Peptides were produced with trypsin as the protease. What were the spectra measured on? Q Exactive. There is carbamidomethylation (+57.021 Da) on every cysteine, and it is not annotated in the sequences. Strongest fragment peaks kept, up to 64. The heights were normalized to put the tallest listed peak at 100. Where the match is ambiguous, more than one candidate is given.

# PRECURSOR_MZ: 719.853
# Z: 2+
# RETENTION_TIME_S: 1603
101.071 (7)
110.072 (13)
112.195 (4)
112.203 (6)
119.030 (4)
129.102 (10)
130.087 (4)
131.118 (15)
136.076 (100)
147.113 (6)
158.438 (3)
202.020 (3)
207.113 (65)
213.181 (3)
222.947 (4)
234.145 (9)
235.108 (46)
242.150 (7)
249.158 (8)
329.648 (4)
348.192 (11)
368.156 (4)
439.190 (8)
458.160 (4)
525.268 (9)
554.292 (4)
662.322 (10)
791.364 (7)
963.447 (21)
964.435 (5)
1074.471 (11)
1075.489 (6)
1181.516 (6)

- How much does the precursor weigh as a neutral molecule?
  Mass (neutral) 1437.691 Da, computed as (m/z − 1.00728) × 2.

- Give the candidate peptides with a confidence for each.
  1. AYLQATEHYQSK - almost certain, 99%

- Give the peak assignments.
  147.113: y1 +K
234.145: y2 +S
525.268: y4 +YQ
662.322: y5 +H
791.364: y6 +E
963.447: y8 +AT
235.108: b2 +AY
348.192: b3 +L
129.102: y1-H2O
130.087: y1-NH3
1074.471: y9-NH3
207.113: a2
242.150: internal-LQ
368.156: internal-TEH
439.190: internal-ATEH
101.071: imm. Q
110.072: imm. H
136.076: imm. Y